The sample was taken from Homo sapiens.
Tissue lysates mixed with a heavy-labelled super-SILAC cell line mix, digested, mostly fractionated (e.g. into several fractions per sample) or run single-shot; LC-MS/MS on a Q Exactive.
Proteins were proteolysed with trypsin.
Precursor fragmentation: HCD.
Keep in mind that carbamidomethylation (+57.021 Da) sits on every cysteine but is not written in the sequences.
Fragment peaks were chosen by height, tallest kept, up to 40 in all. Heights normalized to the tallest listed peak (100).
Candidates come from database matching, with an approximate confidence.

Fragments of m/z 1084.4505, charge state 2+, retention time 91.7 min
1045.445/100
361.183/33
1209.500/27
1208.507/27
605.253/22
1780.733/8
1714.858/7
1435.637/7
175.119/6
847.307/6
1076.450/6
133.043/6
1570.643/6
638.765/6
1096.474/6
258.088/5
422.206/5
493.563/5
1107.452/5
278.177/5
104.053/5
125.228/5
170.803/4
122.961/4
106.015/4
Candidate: MPCSEQNLYPVEDEN[Deamidated]GER - probable
Mods: deamidation on N15 | Molecular formula: C88H134N24O36S2 | Calculated mass: 2166.8834 Da | Explained intensity: 75% | Species: Homo sapiens | Observed mass: 2166.886 Da
Marked peaks: y9 at 1045.445, y3 at 361.183, y10 13C at 1209.500, y10 at 1208.507, y5 at 605.253, y12 at 1435.637, y1 at 175.119, b7 at 847.307, immonium C(cam) at 133.043, immonium M at 104.053